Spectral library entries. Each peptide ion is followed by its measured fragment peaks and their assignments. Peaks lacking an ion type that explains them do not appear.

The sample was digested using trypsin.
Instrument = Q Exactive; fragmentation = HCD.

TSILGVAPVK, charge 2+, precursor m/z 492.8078
```text
70.065 ... 7 immonium P
72.081 ... 19 immonium V
74.060 ... 9 a1
84.081 ... 2 immonium K-NH3
86.096 ... 100 immonium L/I
129.102 ... 5 y1-H2O
130.086 ... 2 y1-NH3
147.113 ... 10 y1
157.097 ... 2 int(GV)
161.092 ... 14 a2
169.097 ... 2 int(AP)
169.134 ... 5 int(PV-CO)
171.076 ... 4 b2-H2O
171.113 ... 2 int(LG)
173.128 ... 7 int(SI-CO)
189.087 ... 18 b2
197.128 ... 6 int(PV)
199.180 ... 8 int(IL-CO)
201.123 ... 9 int(SI)
227.176 ... 3 int(IL)
228.134 ... 2 int(GVA)
246.181 ... 2 y2
268.166 ... 2 int(VAP)
270.181 ... 2 int(LGV)
284.161 ... 22 b3-H2O
302.170 ... 7 b3
341.219 ... 2 int(LGVA)
343.234 ... 33 y3
396.263 ... 2 y4-H2O
414.271 ... 10 y4
513.341 ... 2 y5
570.361 ... 29 y6
683.445 ... 23 y7
796.526 ... 5 y8
```
P(correct): 99%

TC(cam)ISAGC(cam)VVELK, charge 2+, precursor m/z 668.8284
```text
102.055 ... 2 immonium E
129.103 ... 13 y1-H2O
130.087 ... 5 y1-NH3
133.044 ... 5 immonium C(cam)
147.113 ... 10 y1
159.077 ... 2 int(SA)
173.129 ... 5 int(IS-CO)
183.113 ... 4 int(IS-H2O)
199.145 ... 3 int(VV)
201.124 ... 8 int(IS)
218.059 ... 5 int(GC(cam))
229.119 ... 3 int(VE)
234.092 ... 21 a2
242.186 ... 3 y2-H2O
244.075 ... 3 b2-H2O
260.197 ... 11 y2
262.086 ... 100 b2
289.098 ... 3 int(AGC(cam))
317.130 ... 3 int(GC(cam)V)
371.230 ... 10 y3-H2O
375.168 ... 7 b3
376.128 ... 3 int(SAGC(cam))
389.241 ... 9 y3
416.195 ... 3 int(GC(cam)VV)
444.193 ... 5 b4-H2O
488.310 ... 12 y4
587.377 ... 3 y5
747.406 ... 4 y6
804.431 ... 19 y7
875.472 ... 15 y8
962.499 ... 50 y9
1075.583 ... 26 y10
```
P(correct): 90%

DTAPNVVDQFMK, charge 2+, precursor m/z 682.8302
```text
101.071 ... 6 immonium Q
104.053 ... 6 immonium M
120.081 ... 19 immonium F
129.103 ... 24 y1-H2O
130.087 ... 9 y1-NH3
141.103 ... 6 int(AP-CO)
147.113 ... 17 y1
169.097 ... 5 int(AP)
184.108 ... 9 int(PN-CO)
189.087 ... 18 a2
199.072 ... 100 b2-H2O
212.104 ... 58 int(PN)
216.099 ... 4 int(DQ-CO)
217.083 ... 17 b2
244.094 ... 5 int(DQ)
270.109 ... 35 b3-H2O
278.152 ... 10 y2
311.173 ... 29 int(PNV)
343.163 ... 6 int(VDQ)
391.163 ... 5 int(DQF)
410.239 ... 4 int(PNVV)
425.224 ... 10 y3
525.271 ... 9 int(PNVVD)
530.762 ... 4 y9-NH3++
536.259 ... 6 y4-NH3
539.278 ... 29 y9++
553.281 ... 19 y4
668.309 ... 33 y5
767.377 ... 47 y6
866.447 ... 26 y7
980.491 ... 25 y8
1060.518 ... 5 y9-NH3
1077.540 ... 39 y9
```
P(correct): 99%

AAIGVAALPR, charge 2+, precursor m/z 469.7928
```text
70.065 ... 26 immonium P
72.081 ... 27 immonium V
86.097 ... 100 immonium L/I
115.087 ... 4 a2
143.082 ... 7 b2
171.113 ... 2 int(IG)
175.120 ... 4 y1
255.145 ... 2 y2-NH3
272.172 ... 3 y2
299.172 ... 2 int(GVAA)
313.187 ... 3 b4
456.295 ... 4 y4
527.331 ... 11 y5
```
P(correct): 99%